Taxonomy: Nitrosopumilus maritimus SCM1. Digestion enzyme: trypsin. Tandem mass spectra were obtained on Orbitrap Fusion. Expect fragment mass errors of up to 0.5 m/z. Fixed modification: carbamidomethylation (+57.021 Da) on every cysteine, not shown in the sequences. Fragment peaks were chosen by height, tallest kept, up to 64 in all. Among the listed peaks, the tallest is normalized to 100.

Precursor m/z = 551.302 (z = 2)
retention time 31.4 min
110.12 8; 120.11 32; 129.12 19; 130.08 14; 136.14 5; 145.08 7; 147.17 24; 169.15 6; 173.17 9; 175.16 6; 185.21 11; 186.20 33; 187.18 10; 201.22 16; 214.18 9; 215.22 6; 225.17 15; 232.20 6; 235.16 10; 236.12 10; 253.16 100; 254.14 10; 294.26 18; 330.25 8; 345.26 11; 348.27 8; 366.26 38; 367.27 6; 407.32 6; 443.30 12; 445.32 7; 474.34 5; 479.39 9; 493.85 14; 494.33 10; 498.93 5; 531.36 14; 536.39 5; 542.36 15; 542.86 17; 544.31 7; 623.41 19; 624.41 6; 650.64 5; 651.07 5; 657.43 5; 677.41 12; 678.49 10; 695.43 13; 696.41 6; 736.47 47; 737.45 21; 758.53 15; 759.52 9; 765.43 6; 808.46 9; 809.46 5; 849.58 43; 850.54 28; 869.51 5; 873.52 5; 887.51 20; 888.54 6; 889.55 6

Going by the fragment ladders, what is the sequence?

A neutral mass of 1100.589 Da follows from the precursor at m/z 551.302 with charge 2+.

y ladder, read from the C-terminal end, beginning with water plus a proton (19.018):
y1 147.17: +128.15 = K/Q
y2 294.26: +147.09 = F
y3 407.32: +113.06 = L/I
y4 536.39: +129.07 = E
y5 623.41: +87.02 = S
y6 736.47: +113.06 = L/I
y7 849.58: +113.11 = L/I
Gap between the last y ion and the whole peptide (MH+): 252.02 = perhaps D + H (order unknown)

The b ions, taken from the N-terminus, build up from a proton (1.007):
b2 253.16: +252.15 = perhaps D + H (order unknown)
b3 366.26: +113.10 = L/I
b4 479.39: +113.13 = L/I
b6 695.43: +216.04 = perhaps D + T, or E + S (order unknown)
b7 808.46: +113.03 = L/I
From: last b ion; to: whole peptide (MH+ - H2O); difference: 275.13 = perhaps C(+57.02) + D, or F + K/Q, or K/Q + M(+15.99) (order unknown)

These singly charged ions give only part of the sequence: (252.15 Da)LLSELF(K/Q). L stands for leucine or isoleucine, which have the same mass.

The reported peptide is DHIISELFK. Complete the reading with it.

252.15: DH, 252.086 by calculation
Calculated mass 1100.587 Da; observed 1100.589 Da.

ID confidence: high
Marked peaks: {"imm H": 110.12, "imm F": 120.11, "y1-H2O+": 129.12, "y1+": 147.17, "a2+": 225.17, "b2-H2O+": 235.16, "b2+": 253.16, "y2+": 294.26, "b3-H2O+": 348.27, "b3+": 366.26, "b3+ isotope": 367.27, "y3+": 407.32, "b4+": 479.39, "y8++": 493.85, "y4+": 536.39, "precursor-H2O++": 542.36, "y5+": 623.41, "y5+ isotope": 624.41, "b6-H2O+": 677.41, "b6+": 695.43, "b6+ isotope": 696.41, "y6+": 736.47, "y6+ isotope": 737.45, "b7+": 808.46, "b7+ isotope": 809.46, "y7+": 849.58, "y7+ isotope": 850.54}